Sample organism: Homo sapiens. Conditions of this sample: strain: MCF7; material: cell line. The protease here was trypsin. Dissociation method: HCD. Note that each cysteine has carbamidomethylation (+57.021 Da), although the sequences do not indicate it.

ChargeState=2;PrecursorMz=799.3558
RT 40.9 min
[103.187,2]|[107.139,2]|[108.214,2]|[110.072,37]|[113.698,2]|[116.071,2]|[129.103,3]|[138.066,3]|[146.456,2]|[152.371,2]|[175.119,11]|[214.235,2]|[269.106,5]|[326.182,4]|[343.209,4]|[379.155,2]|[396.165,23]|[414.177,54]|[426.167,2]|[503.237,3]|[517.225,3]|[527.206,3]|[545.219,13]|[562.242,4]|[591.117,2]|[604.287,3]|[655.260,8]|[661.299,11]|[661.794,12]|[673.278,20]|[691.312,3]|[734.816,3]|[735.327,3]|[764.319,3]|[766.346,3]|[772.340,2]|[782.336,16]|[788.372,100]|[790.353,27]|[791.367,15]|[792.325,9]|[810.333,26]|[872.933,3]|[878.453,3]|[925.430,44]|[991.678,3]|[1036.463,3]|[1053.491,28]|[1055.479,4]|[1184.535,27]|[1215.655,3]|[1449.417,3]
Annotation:
  110.07 Imm-H
  175.12 y1
  269.11 int. HM
  326.18 y3-NH3
  343.21 y3
  396.17 b3-H2O
  414.18 b3
  503.24 y4
  517.23 a4
  527.21 b4-H2O
  545.22 b4
  604.29 y5
  655.26 b5-H2O
  661.30 y11++
  673.28 b5
  782.34 a6
  788.37 y7
  790.35 prec-H2O++
  792.33 b6-H2O
  810.33 b6
  925.43 y8
  1036.46 y9-NH3
  1053.49 y9
  1184.54 y10
Potential peptides:
#1 EFHMQHPSTCPAR (confidence 99%)
Modified residues: only the fixed ones
Calculated monoisotopic mass: 1596.6926 Da
Mass error: +2.8 ppm
Explained intensity: 84%
Source protein: Epithelial splicing regulatory protein 2 (ESRP2, Q9H6T0)
Organism: Homo sapiens
Order taken from the database: E1-F2, P7-S8, P11-A12